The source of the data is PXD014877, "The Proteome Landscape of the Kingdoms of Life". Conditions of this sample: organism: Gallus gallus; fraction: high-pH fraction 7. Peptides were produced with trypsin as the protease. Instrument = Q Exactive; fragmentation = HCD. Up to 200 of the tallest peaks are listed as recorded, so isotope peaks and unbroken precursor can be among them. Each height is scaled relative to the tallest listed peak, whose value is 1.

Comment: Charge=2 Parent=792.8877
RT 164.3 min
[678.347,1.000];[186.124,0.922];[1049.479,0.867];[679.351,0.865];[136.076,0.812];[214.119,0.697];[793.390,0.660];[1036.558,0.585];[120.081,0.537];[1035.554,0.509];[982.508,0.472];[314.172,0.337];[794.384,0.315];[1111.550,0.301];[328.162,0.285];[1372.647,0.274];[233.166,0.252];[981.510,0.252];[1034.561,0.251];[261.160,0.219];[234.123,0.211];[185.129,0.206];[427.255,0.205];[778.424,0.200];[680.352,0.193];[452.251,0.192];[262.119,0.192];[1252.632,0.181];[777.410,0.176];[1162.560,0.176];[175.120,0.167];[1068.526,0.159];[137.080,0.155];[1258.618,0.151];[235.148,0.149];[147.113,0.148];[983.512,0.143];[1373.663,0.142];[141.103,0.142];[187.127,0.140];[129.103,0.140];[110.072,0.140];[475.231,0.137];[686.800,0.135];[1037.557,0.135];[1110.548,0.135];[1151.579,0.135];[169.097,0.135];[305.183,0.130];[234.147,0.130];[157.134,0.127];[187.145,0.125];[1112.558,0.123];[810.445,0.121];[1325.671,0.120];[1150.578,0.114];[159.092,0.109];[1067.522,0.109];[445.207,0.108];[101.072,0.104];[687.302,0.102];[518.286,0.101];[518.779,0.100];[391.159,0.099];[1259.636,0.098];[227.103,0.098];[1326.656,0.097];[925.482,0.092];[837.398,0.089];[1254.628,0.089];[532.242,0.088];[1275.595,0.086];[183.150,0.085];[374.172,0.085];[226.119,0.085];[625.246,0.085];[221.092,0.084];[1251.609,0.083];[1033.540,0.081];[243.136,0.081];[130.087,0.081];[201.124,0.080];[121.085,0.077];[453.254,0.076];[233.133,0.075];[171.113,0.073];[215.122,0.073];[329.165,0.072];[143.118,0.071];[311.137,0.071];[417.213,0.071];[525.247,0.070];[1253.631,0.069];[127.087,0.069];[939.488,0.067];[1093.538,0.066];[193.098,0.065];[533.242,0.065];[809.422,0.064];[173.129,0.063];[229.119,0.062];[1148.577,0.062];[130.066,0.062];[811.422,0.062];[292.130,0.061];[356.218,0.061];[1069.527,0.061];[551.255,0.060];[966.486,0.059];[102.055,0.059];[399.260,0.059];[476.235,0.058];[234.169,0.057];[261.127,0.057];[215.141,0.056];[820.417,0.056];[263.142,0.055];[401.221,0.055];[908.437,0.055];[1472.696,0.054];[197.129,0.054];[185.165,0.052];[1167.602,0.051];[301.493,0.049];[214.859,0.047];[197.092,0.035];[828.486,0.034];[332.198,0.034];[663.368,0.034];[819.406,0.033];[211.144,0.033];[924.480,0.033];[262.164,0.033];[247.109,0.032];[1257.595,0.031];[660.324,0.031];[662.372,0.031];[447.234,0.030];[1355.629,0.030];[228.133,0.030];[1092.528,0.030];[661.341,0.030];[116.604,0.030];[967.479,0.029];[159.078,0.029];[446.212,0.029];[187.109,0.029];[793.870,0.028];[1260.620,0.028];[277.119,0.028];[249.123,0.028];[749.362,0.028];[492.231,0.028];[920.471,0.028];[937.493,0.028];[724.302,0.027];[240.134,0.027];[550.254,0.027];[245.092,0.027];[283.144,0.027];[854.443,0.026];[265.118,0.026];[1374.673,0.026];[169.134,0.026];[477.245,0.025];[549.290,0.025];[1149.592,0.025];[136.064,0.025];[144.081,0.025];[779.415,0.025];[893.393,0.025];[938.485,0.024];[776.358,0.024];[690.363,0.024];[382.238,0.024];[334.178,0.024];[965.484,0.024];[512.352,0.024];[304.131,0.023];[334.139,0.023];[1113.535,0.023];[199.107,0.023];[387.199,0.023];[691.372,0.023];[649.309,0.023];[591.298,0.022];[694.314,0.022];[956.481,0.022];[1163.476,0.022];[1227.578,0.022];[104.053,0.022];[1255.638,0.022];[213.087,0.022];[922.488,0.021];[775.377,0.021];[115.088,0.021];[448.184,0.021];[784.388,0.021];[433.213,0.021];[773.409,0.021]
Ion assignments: 102.055 (Imm-E), 120.081 (Imm-F), 121.085 (Imm-F M+1), 129.103 (y(1)-H2O), 130.087 (y(1)-NH3), 147.113 (y(1)), 186.124 (a(2)), 187.127 (a(2) M+1), 197.092 (b(2)-NH3), 214.119 (b(2)), 215.122 (b(2) M+1), 234.147 (y(2)), 305.183 (y(3)), 311.137 (b(3)-NH3), 328.162 (b(3)), 329.165 (b(3) M+1), 334.139 (internal FEG), 374.172 (internal PEF), 401.221 (internal GFVP), 445.207 (internal PEFA), 446.212 (internal PEFA M+1), 447.234 (a(4)), 448.184 (internal NFEG), 452.251 (y(4)), 453.254 (y(4) M+1), 475.231 (b(4)), 476.235 (b(4) M+1), 532.242 (internal PEFAS), 533.242 (internal PEFAS M+1), 678.347 (y(6)), 679.351 (y(6) M+1), 680.352 (y(6) M+2), 777.410 (y(7)), 924.480 (y(8)), 981.510 (y(9)), 1092.528 (y(10)-H2O), 1110.548 (y(10))
Ranked matches:
  NVNFEGFVPEFASK (99%)
Modified residues: none; Precursor error: -0.7 ppm; Explained intensity: 32%; Backbone bonds with an ion: 11 of 13; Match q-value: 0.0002; Protein match: Protein transport protein sec16 (SEC16A, A0A8V1A7G0)
Another precursor seems to contribute: LFASVTFEVVEESK, 2+, precursor 792.91. Ions: 261.160 (b(2)), 332.198 (b(3)), 492.231 (y(4)), 591.298 (y(5)), 819.406 (y(7)), 966.486 (y(8)), 1067.522 (y(9)), 1253.631 (y(11))